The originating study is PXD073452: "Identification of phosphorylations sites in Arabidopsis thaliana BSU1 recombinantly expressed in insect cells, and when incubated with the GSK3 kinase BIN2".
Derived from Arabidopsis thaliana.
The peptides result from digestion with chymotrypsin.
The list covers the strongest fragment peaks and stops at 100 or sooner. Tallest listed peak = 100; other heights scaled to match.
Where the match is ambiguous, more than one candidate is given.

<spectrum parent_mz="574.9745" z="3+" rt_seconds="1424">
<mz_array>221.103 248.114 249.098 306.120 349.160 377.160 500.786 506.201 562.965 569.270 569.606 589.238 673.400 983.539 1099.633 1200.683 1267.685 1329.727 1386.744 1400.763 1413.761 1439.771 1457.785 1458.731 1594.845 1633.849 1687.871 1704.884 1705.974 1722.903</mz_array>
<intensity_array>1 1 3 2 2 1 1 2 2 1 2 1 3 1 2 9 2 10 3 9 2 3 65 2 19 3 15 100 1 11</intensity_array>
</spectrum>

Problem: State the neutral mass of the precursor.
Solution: 1721.902 Da, calculated as (m/z − 1.00728) × 3.

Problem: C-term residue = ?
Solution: A = alanine.

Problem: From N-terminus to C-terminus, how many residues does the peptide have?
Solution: 17 residues long.

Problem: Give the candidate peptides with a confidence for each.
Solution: QHGAETVGNRGGLVRTA (0.99)

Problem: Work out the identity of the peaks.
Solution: b2-18 at 248.114 | b2-17 at 249.098 | b3-17 at 306.120 | b4-17 at 377.160 | y10(2+) at 500.786 | b5-17 at 506.201 | y7 at 673.400 | y10-17 at 983.539 | y11 at 1099.633 | y12 at 1200.683 | y13 at 1329.727 | y14 at 1400.763 | y15-18 at 1439.771 | y15 at 1457.785 | y16 at 1594.845 | b16 at 1633.849 | precursor at 1722.903

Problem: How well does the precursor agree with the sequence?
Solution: Calc. m/z 574.9713, error +5.5 ppm.

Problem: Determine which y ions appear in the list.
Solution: y7, y10, y11, y12, y13, y14, y15 and y16.